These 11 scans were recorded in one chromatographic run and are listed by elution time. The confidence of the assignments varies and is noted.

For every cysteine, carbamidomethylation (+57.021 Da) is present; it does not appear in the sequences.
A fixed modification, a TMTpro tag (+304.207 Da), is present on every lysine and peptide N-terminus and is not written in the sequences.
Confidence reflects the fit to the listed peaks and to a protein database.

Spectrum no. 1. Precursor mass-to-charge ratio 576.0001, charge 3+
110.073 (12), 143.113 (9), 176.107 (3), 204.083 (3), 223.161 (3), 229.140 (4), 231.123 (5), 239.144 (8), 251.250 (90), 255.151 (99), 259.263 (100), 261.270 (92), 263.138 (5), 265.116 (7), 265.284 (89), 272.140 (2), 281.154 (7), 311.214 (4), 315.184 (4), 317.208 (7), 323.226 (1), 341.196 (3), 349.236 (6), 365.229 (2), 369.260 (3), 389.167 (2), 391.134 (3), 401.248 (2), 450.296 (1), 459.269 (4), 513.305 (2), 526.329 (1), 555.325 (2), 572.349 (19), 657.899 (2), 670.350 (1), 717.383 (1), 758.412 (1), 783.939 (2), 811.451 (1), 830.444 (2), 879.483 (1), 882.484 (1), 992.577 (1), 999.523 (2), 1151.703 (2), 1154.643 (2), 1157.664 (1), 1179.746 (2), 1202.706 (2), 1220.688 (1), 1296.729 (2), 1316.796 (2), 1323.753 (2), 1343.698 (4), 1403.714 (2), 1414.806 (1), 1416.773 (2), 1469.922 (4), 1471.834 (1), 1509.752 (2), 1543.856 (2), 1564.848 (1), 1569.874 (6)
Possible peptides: {"KCAADLGLNR": "90%"}
Peak identities: 459.269 y4; 572.349 y5; 758.412 y7; 369.260 b1^2+; 1154.643 b5; 555.325 y5-NH3; 670.350 y6-NH3

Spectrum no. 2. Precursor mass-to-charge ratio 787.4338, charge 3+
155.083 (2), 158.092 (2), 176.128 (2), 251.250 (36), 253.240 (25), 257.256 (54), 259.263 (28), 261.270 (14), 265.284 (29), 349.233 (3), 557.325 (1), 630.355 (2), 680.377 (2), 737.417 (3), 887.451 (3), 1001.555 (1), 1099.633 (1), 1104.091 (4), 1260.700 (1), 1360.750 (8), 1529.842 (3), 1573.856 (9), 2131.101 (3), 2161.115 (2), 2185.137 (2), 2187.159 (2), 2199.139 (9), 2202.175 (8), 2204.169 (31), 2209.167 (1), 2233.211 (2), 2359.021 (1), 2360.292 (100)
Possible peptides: {"CKSQFTITPGSEQIR": "60%"}
Peak identities: 887.451 y8; 630.355 b5^2+; 1360.750 b6; 737.417 b7^2+; 158.092 y1-NH3; 2360.292 p

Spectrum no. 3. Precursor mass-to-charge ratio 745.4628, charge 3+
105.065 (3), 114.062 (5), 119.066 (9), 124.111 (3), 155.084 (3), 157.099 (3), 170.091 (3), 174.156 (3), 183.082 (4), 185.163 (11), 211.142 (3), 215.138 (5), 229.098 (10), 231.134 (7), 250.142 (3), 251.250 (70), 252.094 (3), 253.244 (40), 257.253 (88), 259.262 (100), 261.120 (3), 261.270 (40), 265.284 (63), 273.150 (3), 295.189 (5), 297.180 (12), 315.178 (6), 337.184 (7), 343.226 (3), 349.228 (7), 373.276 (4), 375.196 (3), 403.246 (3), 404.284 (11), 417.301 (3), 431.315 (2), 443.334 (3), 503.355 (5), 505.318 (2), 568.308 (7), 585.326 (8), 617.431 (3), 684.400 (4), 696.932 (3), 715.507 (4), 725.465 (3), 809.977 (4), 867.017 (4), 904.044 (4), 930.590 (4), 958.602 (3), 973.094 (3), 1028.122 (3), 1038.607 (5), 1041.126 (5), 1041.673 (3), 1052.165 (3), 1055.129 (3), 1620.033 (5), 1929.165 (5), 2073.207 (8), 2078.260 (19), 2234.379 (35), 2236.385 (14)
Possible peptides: {"VVLVTSGGTKVPLEAR": "90%"}
Peak identities: 375.196 y3; 585.326 y5; 684.400 y6; 809.977 y13^2+; 404.284 b1; 503.355 b2; 715.507 b4; 930.590 b13^2+; 568.308 y5-NH3; 2234.379 p

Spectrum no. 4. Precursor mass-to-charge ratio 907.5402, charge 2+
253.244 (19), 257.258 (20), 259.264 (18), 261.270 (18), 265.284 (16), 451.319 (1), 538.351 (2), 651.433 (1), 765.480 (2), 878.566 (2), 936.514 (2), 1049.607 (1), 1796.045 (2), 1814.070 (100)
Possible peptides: {"CITGTVLNISK": "90%"}
Peak identities: 451.319 y1; 538.351 y2; 651.433 y3; 765.480 y4; 878.566 y5; 936.514 b6; 1049.607 b7; 1814.070 p

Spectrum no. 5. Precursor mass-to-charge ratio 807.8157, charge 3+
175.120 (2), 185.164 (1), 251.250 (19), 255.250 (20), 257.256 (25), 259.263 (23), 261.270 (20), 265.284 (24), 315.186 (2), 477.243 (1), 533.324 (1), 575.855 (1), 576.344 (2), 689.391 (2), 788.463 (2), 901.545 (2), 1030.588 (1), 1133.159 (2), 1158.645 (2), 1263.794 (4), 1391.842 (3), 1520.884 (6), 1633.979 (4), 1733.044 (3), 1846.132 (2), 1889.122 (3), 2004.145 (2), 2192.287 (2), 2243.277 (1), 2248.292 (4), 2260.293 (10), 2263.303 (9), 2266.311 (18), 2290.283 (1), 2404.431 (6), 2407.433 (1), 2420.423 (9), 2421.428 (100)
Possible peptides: {"LDKGQIQEIVLVGGSTR": "90%"}
Peak identities: 175.120 y1; 477.243 y5; 689.391 y7; 788.463 y8; 901.545 y9; 1030.588 y10; 1158.645 y11; 1889.122 y15; 2004.145 y16; 533.324 b2; 575.855 b5^2+; 1263.794 b6; 1391.842 b7; 1520.884 b8; 1633.979 b9; 1733.044 b10; 1846.132 b11; 2421.428 p

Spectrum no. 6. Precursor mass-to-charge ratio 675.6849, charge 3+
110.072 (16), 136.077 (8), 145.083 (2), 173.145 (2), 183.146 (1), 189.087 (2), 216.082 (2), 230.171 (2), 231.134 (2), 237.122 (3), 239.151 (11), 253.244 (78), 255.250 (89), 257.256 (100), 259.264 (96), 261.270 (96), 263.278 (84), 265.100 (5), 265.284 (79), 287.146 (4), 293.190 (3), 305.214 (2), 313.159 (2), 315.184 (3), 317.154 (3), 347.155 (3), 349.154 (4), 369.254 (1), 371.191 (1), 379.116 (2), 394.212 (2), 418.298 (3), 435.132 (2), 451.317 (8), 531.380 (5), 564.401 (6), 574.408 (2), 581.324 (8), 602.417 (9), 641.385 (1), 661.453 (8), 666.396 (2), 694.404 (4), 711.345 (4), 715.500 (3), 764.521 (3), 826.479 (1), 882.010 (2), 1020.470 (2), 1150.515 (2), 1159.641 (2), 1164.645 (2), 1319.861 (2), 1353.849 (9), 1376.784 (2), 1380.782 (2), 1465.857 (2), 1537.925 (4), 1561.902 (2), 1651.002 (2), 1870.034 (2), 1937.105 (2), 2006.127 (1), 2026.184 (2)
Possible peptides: {"ILALCMGNHELYMR": "90%"}
Peak identities: 711.345 y5; 1150.515 y9; 418.298 b1; 531.380 b2; 602.417 b3; 715.500 b4; 110.072 imm H; 136.077 imm Y; 305.214 whole tag

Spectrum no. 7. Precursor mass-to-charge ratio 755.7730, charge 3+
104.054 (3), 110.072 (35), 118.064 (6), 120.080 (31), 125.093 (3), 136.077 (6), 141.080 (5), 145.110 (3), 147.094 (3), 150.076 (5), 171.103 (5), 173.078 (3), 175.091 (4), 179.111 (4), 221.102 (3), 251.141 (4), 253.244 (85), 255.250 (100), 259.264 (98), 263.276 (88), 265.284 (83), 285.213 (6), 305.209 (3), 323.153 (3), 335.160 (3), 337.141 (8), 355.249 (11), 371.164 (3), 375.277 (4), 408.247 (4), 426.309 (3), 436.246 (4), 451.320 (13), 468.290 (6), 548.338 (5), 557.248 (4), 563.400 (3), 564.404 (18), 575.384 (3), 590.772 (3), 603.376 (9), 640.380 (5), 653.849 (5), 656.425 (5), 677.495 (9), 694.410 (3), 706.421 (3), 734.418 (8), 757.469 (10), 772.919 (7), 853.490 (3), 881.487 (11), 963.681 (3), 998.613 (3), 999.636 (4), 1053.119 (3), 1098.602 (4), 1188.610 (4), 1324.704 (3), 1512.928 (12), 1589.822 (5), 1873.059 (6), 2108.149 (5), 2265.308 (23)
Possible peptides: {"AGGLMFNTGIGQHILK": "90%"}
Peak identities: 451.320 y1; 564.404 y2; 999.636 y6; 603.376 b4; 734.418 b5; 881.487 b6; 575.384 a4; 706.421 a5; 853.490 a6; 2265.308 p; 104.054 imm M; 110.072 imm H; 120.080 imm F

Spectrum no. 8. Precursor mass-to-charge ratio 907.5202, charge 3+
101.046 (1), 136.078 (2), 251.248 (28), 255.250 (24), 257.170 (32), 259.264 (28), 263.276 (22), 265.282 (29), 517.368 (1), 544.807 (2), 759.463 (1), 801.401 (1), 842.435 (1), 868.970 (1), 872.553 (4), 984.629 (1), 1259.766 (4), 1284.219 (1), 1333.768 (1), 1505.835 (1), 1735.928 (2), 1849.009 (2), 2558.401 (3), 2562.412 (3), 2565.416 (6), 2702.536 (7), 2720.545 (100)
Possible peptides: {"VINQILTEMDGMSTKK": "90%"}
Peak identities: 1259.766 y6; 1505.835 y8; 1735.928 y10; 1849.009 y11; 517.368 b2; 759.463 b4; 872.553 b5; 2720.545 p

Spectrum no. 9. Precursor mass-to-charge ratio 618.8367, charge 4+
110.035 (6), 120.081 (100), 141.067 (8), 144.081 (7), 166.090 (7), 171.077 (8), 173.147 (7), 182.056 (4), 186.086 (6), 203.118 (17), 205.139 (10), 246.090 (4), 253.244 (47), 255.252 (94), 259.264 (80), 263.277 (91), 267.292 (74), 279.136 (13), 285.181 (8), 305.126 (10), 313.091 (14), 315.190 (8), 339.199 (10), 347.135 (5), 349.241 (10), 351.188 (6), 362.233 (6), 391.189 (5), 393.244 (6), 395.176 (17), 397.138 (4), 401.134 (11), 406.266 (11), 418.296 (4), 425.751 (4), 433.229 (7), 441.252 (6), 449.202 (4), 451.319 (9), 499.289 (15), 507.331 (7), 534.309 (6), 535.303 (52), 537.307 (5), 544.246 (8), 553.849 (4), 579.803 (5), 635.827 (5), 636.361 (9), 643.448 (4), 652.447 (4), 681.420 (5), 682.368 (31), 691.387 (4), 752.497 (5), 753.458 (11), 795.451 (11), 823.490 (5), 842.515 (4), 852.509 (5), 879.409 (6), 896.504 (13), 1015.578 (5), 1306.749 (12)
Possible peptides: {"TEFLTFMNTELAAFTK": "90%"}
Peak identities: 451.319 y1; 406.266 b1; 535.303 b2; 682.368 b3; 795.451 b4; 896.504 b5; 681.420 y3-H2O; 753.458 y4-NH3; 823.490 y5-H2O; 347.135 internal MNT; 120.081 imm F

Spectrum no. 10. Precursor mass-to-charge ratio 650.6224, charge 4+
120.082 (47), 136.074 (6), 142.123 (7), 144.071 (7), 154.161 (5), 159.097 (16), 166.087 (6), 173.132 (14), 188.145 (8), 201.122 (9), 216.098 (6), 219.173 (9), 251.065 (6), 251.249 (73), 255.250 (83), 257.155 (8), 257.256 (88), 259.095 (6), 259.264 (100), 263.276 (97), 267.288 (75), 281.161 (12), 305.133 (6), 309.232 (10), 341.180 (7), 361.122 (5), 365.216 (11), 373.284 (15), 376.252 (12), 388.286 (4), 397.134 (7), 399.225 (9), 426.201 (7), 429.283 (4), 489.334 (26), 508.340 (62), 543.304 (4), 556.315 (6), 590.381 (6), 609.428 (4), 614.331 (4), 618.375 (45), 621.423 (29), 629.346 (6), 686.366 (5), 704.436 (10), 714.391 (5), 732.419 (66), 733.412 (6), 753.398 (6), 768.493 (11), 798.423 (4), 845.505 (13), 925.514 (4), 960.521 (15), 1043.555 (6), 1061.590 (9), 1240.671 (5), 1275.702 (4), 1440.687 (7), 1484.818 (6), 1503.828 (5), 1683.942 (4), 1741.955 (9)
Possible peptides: {"AIENIDTLTNLESLFLGK": "99%"}
Peak identities: 508.340 y2; 621.423 y3; 768.493 y4; 376.252 b1; 489.334 b2; 618.375 b3; 732.419 b4; 845.505 b5; 960.521 b6; 1061.590 b7; 1275.702 b9; 1043.555 b7-H2O; 1484.818 b11-H2O; 590.381 a3; 120.082 imm F

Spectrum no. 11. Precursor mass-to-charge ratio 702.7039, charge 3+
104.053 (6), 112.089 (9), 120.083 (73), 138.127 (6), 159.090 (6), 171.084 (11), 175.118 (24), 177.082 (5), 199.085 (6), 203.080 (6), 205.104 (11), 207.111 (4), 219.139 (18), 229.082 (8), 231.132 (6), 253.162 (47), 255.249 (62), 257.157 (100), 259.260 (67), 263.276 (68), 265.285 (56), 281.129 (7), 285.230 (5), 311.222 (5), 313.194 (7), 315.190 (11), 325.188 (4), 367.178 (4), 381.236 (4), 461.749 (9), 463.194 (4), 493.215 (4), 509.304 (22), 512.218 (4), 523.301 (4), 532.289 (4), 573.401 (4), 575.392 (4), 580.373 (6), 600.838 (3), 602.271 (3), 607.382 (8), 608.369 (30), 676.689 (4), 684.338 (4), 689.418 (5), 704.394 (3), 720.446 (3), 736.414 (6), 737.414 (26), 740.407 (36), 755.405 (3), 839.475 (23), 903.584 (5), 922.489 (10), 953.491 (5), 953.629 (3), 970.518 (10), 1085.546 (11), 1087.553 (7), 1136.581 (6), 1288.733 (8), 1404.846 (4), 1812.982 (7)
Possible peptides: {"FGVEQGVDMVFASFIR": "99%"}
Peak identities: 175.118 y1; 740.407 y6; 839.475 y7; 970.518 y8; 1085.546 y9; 509.304 b2; 608.369 b3; 737.414 b4; 922.489 b6; 1136.581 b8; 953.491 y8-NH3; 580.373 a3; 104.053 imm M; 120.083 imm F

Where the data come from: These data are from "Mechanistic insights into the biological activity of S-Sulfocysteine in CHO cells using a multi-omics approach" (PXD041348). Species: Cricetulus griseus. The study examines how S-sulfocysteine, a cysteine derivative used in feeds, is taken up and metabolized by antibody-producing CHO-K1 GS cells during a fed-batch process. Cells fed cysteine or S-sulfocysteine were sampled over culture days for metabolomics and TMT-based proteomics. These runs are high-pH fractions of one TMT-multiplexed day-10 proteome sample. The sample: run type: fraction series; strain: CHO-K1 GS; material: cells; extract: tryptic peptides, high pH reversed-phase fraction; fraction: fraction 4. Digestion was done with trypsin. Acquisition instrument: timsTOF Pro.